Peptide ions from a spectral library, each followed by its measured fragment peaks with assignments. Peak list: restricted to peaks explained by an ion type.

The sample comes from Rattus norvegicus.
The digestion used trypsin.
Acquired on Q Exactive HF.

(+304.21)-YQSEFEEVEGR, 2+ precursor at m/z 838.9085
112.087[97] <Imm-R-NH3>
120.081[305] <Imm-F>
136.076[105] <Imm-Y>
158.092[207] <y1-NH3>
175.119[423] <y1>
215.114[145] <y2-NH3>
232.140[999] <y2>
305.215[457] <cleaved tag>
361.183[139] <y3>
440.283[431] <a1>
460.251[549] <y4>
468.278[534] <b1>
589.293[471] <y5>
596.337[312] <b2>
683.368[234] <b3>
718.338[186] <y6>
794.400[138] <b4-H2O>
812.410[812] <b4>
865.404[333] <y7>
866.408[351] <y7 isotope>
959.481[150] <b5>
1081.480[586] <y9>
1088.523[442] <b6>
1192.515[325] <y10-NH3>
1209.539[638] <y10>
1217.564[648] <b7>
1316.634[149] <b8>
Confidence in the match: very high

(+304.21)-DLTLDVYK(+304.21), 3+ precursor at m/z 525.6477
136.076[419] <Imm-Y>
187.108[93] <int DV-CO>
187.144[25] <int LT-CO>
201.123[14] <int LD-CO>
215.102[17] <int DV>
215.139[19] <int LT>
229.118[82] <int LD>
305.214[58] <cleaved tag>
330.166[34] <int TLD>
420.241[224] <b1>
451.320[667] <y1>
505.330[32] <a2>
533.325[305] <b2>
597.355[12] <y2-NH3>
606.378[38] <a3>
614.383[852] <y2>
616.362[422] <b3-H2O>
634.373[601] <b3>
713.452[86] <y3>
719.462[23] <a4>
729.446[60] <b4-H2O>
747.457[101] <b4>
828.478[93] <y4>
844.473[35] <b5-H2O>
862.483[999] <b5>
933.556[16] <a6>
961.552[64] <b6>
Confidence in the match: very high

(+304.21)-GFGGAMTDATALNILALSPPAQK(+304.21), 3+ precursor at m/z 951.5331
185.128[14] <int AL>
200.139[21] <int LN-CO>
228.134[40] <int LN>
270.108[18] <int TDA-H2O>
288.119[13] <int TDA>
299.171[20] <int ALN>
305.214[15] <cleaved tag>
341.218[24] <int LNI>
394.208[16] <int PPAQ>
400.219[14] <int TALN>
412.254[19] <int ALNI>
451.320[77] <y1>
509.304[21] <b2>
562.351[15] <y2-NH3>
566.325[13] <b3>
579.378[56] <y2>
623.347[22] <b4>
650.416[62] <y3>
694.384[147] <b5>
747.468[219] <y4>
825.424[204] <b6>
844.520[999] <y5>
908.461[37] <b7-H2O>
913.539[12] <y6-H2O>
926.472[152] <b7>
931.552[230] <y6>
1023.488[49] <b8-H2O>
1041.499[172] <b8>
1044.637[50] <y7>
1094.525[13] <b9-H2O>
1112.536[205] <b9>
1115.675[43] <y8>
1185.589[15] <a10>
1195.573[342] <b10-H2O>
1213.583[216] <b10>
1228.758[30] <y9>
1266.610[582] <b11-H2O>
1284.621[166] <b11>
1379.695[21] <b12-H2O>
1397.705[155] <b12>
1511.747[86] <b13>
1606.817[37] <b14-H2O>
1624.831[418] <b14>
1720.890[20] <b15-NH3>
1737.916[17] <b15>
1791.926[16] <b16-NH3>
1808.949[12] <b16>
Confidence in the match: very high

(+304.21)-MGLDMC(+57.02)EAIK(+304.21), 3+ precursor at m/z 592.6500
262.086[25] <int C(+57.02)E-CO>
272.070[11] <int C(+57.02)E-H2O>
286.140[16] <int GLD>
290.081[84] <int C(+57.02)E>
292.078[11] <int MC(+57.02)>
305.215[45] <cleaved tag>
361.118[42] <int C(+57.02)EA>
408.260[11] <a1>
436.255[81] <b1>
451.320[637] <y1>
493.276[114] <b2>
564.404[317] <y2>
578.365[37] <a3>
606.361[183] <b3>
635.442[163] <y3>
721.388[999] <b4>
746.474[23] <y4-H2O>
764.484[76] <y4>
824.433[41] <a5>
852.428[349] <b5>
924.516[18] <y5>
984.464[28] <a6>
1012.459[59] <b6>
1113.506[16] <a7>
1141.502[61] <b7>
1212.538[39] <b8>
Confidence in the match: very high